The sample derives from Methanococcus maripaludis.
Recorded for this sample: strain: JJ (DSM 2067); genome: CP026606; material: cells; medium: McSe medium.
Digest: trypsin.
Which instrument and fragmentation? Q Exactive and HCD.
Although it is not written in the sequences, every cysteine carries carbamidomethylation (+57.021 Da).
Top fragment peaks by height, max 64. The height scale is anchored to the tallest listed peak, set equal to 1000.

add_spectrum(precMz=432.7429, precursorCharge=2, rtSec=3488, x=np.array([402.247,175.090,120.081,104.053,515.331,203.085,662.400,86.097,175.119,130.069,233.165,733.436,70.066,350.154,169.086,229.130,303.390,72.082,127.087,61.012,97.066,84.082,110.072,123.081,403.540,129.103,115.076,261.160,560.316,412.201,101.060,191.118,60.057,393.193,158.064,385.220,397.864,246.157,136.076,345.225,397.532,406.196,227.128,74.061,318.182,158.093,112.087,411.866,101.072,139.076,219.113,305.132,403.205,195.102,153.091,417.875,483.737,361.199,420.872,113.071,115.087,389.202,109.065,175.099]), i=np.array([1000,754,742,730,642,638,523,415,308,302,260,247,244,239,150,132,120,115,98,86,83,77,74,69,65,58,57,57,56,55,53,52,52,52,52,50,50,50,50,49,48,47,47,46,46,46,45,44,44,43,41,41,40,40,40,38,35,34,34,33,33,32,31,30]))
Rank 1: MAFLGVAR - 99%
Modified residues: none
Chemical formula: C39H65N11O9S
Calculated mass: 863.4687 Da
Error: +2.9 ppm
Bonds covered: 7 of 7
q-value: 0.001
Neutral mass: 863.471 Da
Identified fragments: 175.12 (y(1)), 246.16 (y(2)), 345.23 (y(3)), 402.25 (y(4)), 515.33 (y(5)), 662.40 (y(6)), 733.44 (y(7)), 203.09 (b(2)), 350.15 (b(3)), 158.09 (y(1)-NH3), 229.13 (y(2)-NH3), 385.22 (y(4)-NH3), 175.09 (a(2)), 191.12 (internal AF-CO), 219.11 (internal AF), 233.17 (internal FL-CO), 261.16 (internal FL), 318.18 (internal FLG), 72.08 (imm(V)), 86.10 (imm(L/I)), 104.05 (imm(M)), 112.09 (imm(R-NH3)), 120.08 (imm(F))